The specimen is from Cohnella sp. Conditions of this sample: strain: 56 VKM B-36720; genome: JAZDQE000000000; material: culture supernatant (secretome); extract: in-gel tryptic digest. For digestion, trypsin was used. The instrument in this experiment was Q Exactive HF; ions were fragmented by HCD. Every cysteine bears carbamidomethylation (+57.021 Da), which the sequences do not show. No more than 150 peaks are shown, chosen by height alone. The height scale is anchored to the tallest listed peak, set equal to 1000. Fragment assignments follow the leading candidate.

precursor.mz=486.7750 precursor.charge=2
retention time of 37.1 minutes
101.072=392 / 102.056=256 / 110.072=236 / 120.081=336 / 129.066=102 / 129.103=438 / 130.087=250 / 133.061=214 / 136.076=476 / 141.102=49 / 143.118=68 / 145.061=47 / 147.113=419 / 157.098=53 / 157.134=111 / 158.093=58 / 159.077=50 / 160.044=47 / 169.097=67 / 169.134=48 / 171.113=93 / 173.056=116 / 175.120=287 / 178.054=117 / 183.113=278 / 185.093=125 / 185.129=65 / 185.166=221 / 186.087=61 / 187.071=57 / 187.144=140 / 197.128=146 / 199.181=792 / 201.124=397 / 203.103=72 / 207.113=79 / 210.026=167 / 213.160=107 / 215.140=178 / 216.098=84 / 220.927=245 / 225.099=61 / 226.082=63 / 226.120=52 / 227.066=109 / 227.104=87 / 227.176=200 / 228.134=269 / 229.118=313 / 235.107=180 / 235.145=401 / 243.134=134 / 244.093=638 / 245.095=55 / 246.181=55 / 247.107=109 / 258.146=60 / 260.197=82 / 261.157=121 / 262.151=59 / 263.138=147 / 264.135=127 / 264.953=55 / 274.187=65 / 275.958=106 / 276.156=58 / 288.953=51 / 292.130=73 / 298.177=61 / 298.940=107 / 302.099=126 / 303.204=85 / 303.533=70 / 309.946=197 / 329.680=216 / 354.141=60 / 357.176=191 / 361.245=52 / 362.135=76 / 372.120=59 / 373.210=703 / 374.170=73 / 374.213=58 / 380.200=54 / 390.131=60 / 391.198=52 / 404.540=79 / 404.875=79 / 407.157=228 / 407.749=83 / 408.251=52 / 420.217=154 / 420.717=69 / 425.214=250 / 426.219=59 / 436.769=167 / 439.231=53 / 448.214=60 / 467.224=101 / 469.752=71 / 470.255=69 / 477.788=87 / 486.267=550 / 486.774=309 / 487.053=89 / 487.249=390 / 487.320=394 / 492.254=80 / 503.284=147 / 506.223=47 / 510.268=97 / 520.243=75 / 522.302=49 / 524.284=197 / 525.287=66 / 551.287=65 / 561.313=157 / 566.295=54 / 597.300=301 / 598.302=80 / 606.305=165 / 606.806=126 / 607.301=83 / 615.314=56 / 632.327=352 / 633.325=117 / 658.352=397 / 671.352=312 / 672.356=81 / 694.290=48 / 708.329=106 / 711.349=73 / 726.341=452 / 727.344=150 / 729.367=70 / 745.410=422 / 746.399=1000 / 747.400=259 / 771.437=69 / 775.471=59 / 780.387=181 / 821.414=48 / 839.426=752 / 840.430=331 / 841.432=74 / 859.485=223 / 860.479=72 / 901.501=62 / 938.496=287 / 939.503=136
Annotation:
ion	m/z
y(1) +K	147.113
y(2) +V	246.181
y(3) +G	303.204
y(5) +AE	503.284
y(6) +E	632.327
y(7) +L	745.410
y(7) 2+	373.210
y(9) +GV	901.501
b(2) +AG	129.066
b(3) +V	228.134
y(1)-H2O	129.103
y(1)-NH3	130.087
a(2)	101.072
p 2+	486.774
E immonium	102.056
y(6) 13C	633.325
Leading candidate: AGVLEAEGVK (very strong, 99%)
Bonds covered: 8 of 9
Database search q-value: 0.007
Source protein: Carbamoyl phosphate synthase large chain (carB, A0ABT6TIZ2)
Protein positions: 105-114
Measured neutral mass: 971.535 Da
Order not fixed by the main ion series: A6-E7
Likely interfering peptide: LDQYVLESHPEK/3 at m/z 486.58, with b(2) 229.118, y(2) 276.156, b(3) 357.176, y(4) 510.268, b(4) 520.243, y(5) 597.300, y(6) 726.341, y(7) 839.426, y(8) 938.496